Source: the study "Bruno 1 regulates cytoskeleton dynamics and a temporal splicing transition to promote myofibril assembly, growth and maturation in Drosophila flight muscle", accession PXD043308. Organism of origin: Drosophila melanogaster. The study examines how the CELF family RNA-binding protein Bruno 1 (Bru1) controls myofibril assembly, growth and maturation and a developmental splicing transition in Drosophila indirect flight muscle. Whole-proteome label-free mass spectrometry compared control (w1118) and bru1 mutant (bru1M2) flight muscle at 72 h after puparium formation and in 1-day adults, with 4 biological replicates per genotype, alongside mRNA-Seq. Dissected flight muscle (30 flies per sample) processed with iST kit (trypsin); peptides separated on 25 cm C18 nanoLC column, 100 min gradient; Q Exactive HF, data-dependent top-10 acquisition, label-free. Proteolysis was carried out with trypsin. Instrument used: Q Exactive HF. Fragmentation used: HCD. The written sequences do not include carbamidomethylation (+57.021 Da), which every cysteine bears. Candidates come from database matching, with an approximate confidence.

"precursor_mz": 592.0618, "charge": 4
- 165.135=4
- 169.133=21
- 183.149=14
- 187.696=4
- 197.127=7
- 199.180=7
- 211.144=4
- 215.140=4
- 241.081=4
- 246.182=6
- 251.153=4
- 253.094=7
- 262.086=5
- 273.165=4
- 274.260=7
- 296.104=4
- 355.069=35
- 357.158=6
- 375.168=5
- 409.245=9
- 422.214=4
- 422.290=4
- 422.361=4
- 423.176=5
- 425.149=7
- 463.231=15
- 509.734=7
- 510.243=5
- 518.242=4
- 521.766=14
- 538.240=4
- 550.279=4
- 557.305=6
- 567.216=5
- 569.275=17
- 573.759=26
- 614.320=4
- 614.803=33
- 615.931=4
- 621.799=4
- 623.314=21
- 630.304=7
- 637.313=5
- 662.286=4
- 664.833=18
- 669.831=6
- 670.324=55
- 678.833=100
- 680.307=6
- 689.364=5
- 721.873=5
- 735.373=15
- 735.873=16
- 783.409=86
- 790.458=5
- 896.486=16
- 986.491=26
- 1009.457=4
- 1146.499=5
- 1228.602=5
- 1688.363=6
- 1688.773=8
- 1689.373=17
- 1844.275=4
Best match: PLHDLTIHDGEQLILTCYVK (firm)
Elemental formula: C106H169N27O32S | Calculated monoisotopic mass: 2364.2148 Da | Mass error: +1.4 ppm | Share of listed intensity explained: 58% | Backbone bonds with an ion: 12 of 19 | Protein match: Bent, isoform F (bt, D1YSG0) | Protein's organism: Drosophila melanogaster | Precursor neutral mass: 2364.218 Da | Stretches of unproven order: P1-L2, H3-D4, L5-D9, V19-K20
Peaks accounted for:
  183.149 a2
  197.127 internal LT-H2O
  211.144 b2
  215.140 internal LT
  246.182 y2
  253.094 internal HD
  262.086 internal TC
  357.158 internal LTC-H2O
  375.168 internal LTC
  409.245 y3
  425.149 internal TCY
  463.231 b4
  521.766 b9++
  550.279 b10++
  569.275 y4
  614.803 b11++
  669.831 b12-H2O++
  670.324 y5
  678.833 b12++
  735.373 b13++
  735.873 b13++ 13C
  783.409 y6
  896.486 y7
  1228.602 b11